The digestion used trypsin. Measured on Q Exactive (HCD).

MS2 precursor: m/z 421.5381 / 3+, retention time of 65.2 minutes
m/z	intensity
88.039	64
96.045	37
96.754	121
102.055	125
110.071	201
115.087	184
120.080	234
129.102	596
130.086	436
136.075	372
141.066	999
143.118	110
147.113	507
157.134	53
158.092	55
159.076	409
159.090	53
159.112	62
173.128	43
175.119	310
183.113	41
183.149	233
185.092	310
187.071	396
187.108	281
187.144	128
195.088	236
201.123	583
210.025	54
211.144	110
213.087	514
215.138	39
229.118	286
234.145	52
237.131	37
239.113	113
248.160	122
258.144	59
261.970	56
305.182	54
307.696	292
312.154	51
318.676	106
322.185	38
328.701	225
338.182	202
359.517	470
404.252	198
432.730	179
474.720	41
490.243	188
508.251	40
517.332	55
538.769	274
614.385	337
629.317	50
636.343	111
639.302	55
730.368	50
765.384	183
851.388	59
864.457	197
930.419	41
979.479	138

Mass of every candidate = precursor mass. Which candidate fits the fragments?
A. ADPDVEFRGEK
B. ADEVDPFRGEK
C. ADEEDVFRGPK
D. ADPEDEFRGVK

Option A. The counts of b and y ions that match are 11 for A, 6 for B, 3 for C and 5 for D.

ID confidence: confident, 99%
Fragment annotation: y1-H2O = 129.10, y1 = 147.11, y9³⁺ = 359.52, y1-NH3 = 130.09, a2 = 159.08, b2 = 187.07, y9²⁺ = 538.77, imm. F = 120.08, y7 = 864.46, y8²⁺ = 490.24, y6 = 765.38, y7²⁺ = 432.73, y8 = 979.48, imm. E = 102.06, y5 = 636.34, y5²⁺ = 318.68, imm. D = 88.04, y2-H2O = 258.14, internal PDV = 312.15, b8 = 930.42